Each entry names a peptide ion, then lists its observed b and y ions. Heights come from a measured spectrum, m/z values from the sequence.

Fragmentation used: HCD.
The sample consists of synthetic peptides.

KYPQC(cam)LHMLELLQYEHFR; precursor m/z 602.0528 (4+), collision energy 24
<pre>
[705.3485, 100] <y16³⁺>
[707.3545, 33] <b11²⁺>
[759.7029, 32] <y17³⁺>
[751.3522, 18] <y5>
[650.8125, 17] <b10²⁺>
[588.2889, 16] <y4>
[292.1656, 16] <b2>
[674.3564, 15] <y10²⁺>
[175.1190, 13] <y1>
[763.8965, 13] <b12²⁺>
[739.8766, 12] <y11²⁺>
[459.2463, 11] <y3>
[464.2289, 11] <b7²⁺>
[879.4108, 10] <y6>
[586.2912, 9] <b9²⁺>
[827.9258, 7] <b13²⁺>
[322.1874, 6] <y2>
[553.2931, 6] <y8²⁺>
[617.8144, 5] <y9²⁺>
[529.7491, 5] <b8²⁺>
[539.2732, 5] <y12³⁺>
[517.2769, 4] <b4>
[376.1797, 4] <y5²⁺>
[496.7511, 4] <y7²⁺>
[509.6001, 3] <b12³⁺>
</pre>

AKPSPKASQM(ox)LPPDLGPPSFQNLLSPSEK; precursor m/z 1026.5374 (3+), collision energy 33
<pre>
[460.2402, 100] <y4>
[722.3776, 95] <y13²⁺>
[961.9965, 86] <y18²⁺>
[547.2722, 64] <y5>
[1155.6190, 42] <b11>
[1443.7478, 33] <y13>
[200.1394, 33] <b2>
[1346.6951, 27] <y12>
[1500.7693, 26] <y14>
[660.3563, 19] <y6>
[1347.6940, 17] <y25²⁺>
[887.4833, 16] <y8>
[147.1128, 13] <y1>
[1042.5350, 13] <b10>
[913.4702, 11] <y17²⁺>
[363.1874, 11] <y3>
[673.8512, 10] <y12²⁺>
[1634.8571, 10] <b16>
[1825.9331, 9] <y17>
[1162.6102, 9] <y10>
[276.1554, 9] <y2>
[1015.5419, 9] <y9>
[626.8395, 9] <b12²⁺>
[789.4214, 9] <b15²⁺>
[1464.7516, 8] <b14>
[1922.9858, 8] <y18>
[1249.6423, 8] <y11>
[732.8794, 7] <b14²⁺>
[750.8883, 6] <y14²⁺>
[521.7711, 6] <b10²⁺>
[675.3659, 6] <b13²⁺>
[297.1921, 6] <b3>
[481.2769, 6] <b5>
[578.3132, 5] <b11²⁺>
[817.9322, 5] <b16²⁺>
[866.4586, 5] <b17²⁺>
[680.4090, 4] <b7>
[384.2242, 3] <b4>
</pre>

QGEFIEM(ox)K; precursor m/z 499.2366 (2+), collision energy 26
<pre>
[423.1908, 100] <y3>
[536.2748, 94] <y4>
[683.3433, 65] <y5>
[294.1482, 47] <y2>
[869.4073, 22] <y7>
[342.1753, 20] <y5²⁺>
[812.3859, 19] <y6>
[147.1128, 17] <y1>
[315.1299, 14] <b3>
[186.0873, 11] <b2>
[851.3604, 4] <b7>
[462.1983, 3] <b4>
[406.6966, 1] <y6²⁺>
[704.3250, 1] <b6>
[575.2824, 1] <b5>
</pre>

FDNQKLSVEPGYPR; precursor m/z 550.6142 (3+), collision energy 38
<pre>
[589.3093, 100] <y5>
[492.2565, 35] <y4>
[295.1583, 23] <y5²⁺>
[272.1717, 18] <y2>
[263.1026, 8] <b2>
[904.4523, 8] <y8>
[718.3519, 8] <y6>
[435.2350, 7] <y3>
[505.2041, 6] <b4>
[1017.5364, 6] <y9>
[175.1190, 6] <y1>
[833.4152, 5] <b7>
[377.1456, 3] <b3>
[746.3832, 3] <b6>
[817.4203, 3] <y7>
[633.2991, 2] <b5>
[1145.6313, 1] <y10>
[932.4836, 1] <b8>
[417.2112, 1] <b7²⁺>
[317.1532, 1] <b5²⁺>
[409.2138, 1] <y7²⁺>
[373.6952, 1] <b6²⁺>
[509.2718, 1] <y9²⁺>
[694.3701, 1] <y12²⁺>
[1061.5262, 1] <b9>
</pre>

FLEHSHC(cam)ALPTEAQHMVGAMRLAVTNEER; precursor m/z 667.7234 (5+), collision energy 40
<pre>
[175.1190, 100] <y1>
[723.3801, 67] <y13²⁺>
[304.1616, 65] <y2>
[788.9003, 57] <y14²⁺>
[857.4298, 46] <y15²⁺>
[673.8459, 38] <y12²⁺>
[456.1951, 34] <b7²⁺>
[491.7136, 33] <b8²⁺>
[261.1598, 27] <b2>
[747.3632, 21] <y6>
[747.3685, 21] <y20³⁺>
[956.9777, 18] <y17²⁺>
[328.1448, 17] <b8³⁺>
[921.4591, 17] <y16²⁺>
[751.3522, 17] <b6>
[931.4843, 15] <y8>
[1072.0228, 15] <y19²⁺>
[818.4003, 15] <y7>
[1021.4990, 15] <y18²⁺>
[648.2947, 13] <y5>
[614.2933, 12] <b5>
[1120.5492, 12] <y20²⁺>
[548.2557, 9] <b9²⁺>
[571.9556, 8] <y15³⁺>
[638.3209, 7] <y17³⁺>
[547.2471, 7] <y4>
[706.3279, 6] <b19³⁺>
[390.2024, 6] <b3>
[609.8166, 6] <y10²⁺>
</pre>

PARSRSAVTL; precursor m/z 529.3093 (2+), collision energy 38
<pre>
[233.1496, 100] <y2>
[463.7620, 64] <b9²⁺>
[733.4203, 57] <y7>
[413.2381, 44] <b8²⁺>
[132.1019, 38] <y1>
[284.6693, 35] <b5²⁺>
[363.7039, 30] <b7²⁺>
[328.1854, 20] <b6²⁺>
[169.0972, 15] <b2>
[325.1983, 15] <b3>
</pre>

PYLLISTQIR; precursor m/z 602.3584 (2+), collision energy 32
<pre>
[943.5935, 100] <y8>
[830.5094, 94] <y7>
[261.1234, 93] <b2>
[717.4254, 92] <y6>
[374.2074, 72] <b3>
[604.3413, 70] <y5>
[1106.6569, 32] <y9>
[487.2915, 21] <b4>
[517.3093, 10] <y4>
[175.1190, 8] <y1>
[416.2616, 3] <y3>
[600.3755, 3] <b5>
[288.2030, 2] <y2>
[687.4076, 1] <b6>
</pre>

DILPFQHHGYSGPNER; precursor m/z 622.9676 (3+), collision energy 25
<pre>
[763.3502, 100] <y13²⁺>
[819.8922, 22] <y14²⁺>
[229.1183, 20] <b2>
[714.8238, 5] <y12²⁺>
[342.2024, 4] <b3>
[879.3955, 2] <y8>
[577.2603, 2] <y10²⁺>
[641.2896, 2] <y11²⁺>
[1016.4544, 2] <y9>
[659.3107, 2] <y6>
[1153.5133, 1] <y10>
[508.7309, 1] <y9²⁺>
[572.2787, 1] <y5>
[822.3741, 1] <y7>
[175.1190, 1] <y1>
[515.2573, 1] <y4>
[604.7960, 1] <b10²⁺>
[648.3120, 1] <b11²⁺>
[418.2045, 1] <y3>
</pre>

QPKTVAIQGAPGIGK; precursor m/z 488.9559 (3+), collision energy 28
<pre>
[599.3511, 100] <y7>
[471.2926, 74] <y5>
[727.4097, 36] <y8>
[625.3668, 17] <b6>
[204.1343, 17] <y2>
[147.1128, 17] <y1>
[236.1499, 16] <y5²⁺>
[364.2085, 10] <y8²⁺>
[542.3297, 8] <y6>
[374.2398, 6] <y4>
[420.7505, 5] <y9²⁺>
[738.4509, 5] <b7>
[317.2183, 4] <y3>
[313.1870, 3] <b6²⁺>
[631.3668, 2] <b13²⁺>
[228.1343, 2] <b4²⁺>
[226.1186, 2] <b2>
[462.2691, 2] <b9²⁺>
[840.4938, 2] <y9>
[554.3297, 1] <b5>
[497.7876, 1] <b10²⁺>
[271.6685, 1] <y6²⁺>
</pre>

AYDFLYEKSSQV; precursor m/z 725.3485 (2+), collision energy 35
<pre>
[350.1347, 100] <b3>
[235.1077, 74] <b2>
[548.3038, 31] <y5>
[840.4098, 17] <y7>
[677.3464, 13] <y6>
[497.2031, 7] <b4>
[953.4938, 6] <y8>
[610.2871, 5] <b5>
[246.1448, 5] <y2>
[118.0863, 4] <y1>
[420.2089, 2] <y4>
[559.2637, 2] <b9²⁺>
[333.1768, 2] <y3>
[1215.5892, 2] <y10>
[1100.5623, 1] <y9>
[1117.5200, 1] <b9>
[773.3505, 1] <b6>
[477.2505, 1] <y8²⁺>
</pre>

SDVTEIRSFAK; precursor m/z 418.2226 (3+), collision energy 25
<pre>
[525.8007, 100] <y9²⁺>
[476.2665, 73] <y8²⁺>
[583.3142, 31] <y10²⁺>
[203.0663, 21] <b2>
[425.7427, 10] <y7²⁺>
[361.2214, 9] <y6²⁺>
[147.1128, 6] <y1>
[850.4781, 5] <y7>
[951.5258, 4] <y8>
[721.4355, 3] <y6>
[218.1499, 2] <y2>
[302.1347, 2] <b3>
[608.3515, 1] <y5>
[452.2504, 1] <y4>
[403.1823, 1] <b4>
[183.1128, 1] <y3²⁺>
[304.6794, 1] <y5²⁺>
[365.2183, 1] <y3>
[801.4101, 1] <b7>
</pre>

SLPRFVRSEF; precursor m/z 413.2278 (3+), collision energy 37
<pre>
[519.2800, 100] <y8²⁺>
[784.3988, 22] <y6>
[166.0863, 21] <y1>
[637.3304, 15] <y5>
[201.1234, 8] <b2>
[538.2620, 4] <y4>
[470.7536, 4] <y7²⁺>
[575.8220, 4] <y9²⁺>
</pre>

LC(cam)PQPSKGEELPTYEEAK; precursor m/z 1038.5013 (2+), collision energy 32
<pre>
[837.3989, 100] <y7>
[274.1220, 88] <b2>
[901.9440, 73] <y16²⁺>
[1577.7693, 68] <y14>
[789.3883, 67] <y14²⁺>
[218.1499, 40] <y2>
[1265.5896, 35] <y11>
[476.2351, 21] <y4>
[1239.6038, 21] <b11>
[347.1925, 20] <y3>
[499.2333, 13] <b4>
[499.2422, 13] <b9²⁺>
[950.4829, 11] <y8>
[147.1128, 9] <y1>
[853.4176, 9] <y15²⁺>
[639.2985, 9] <y5>
[1079.5255, 8] <y9>
</pre>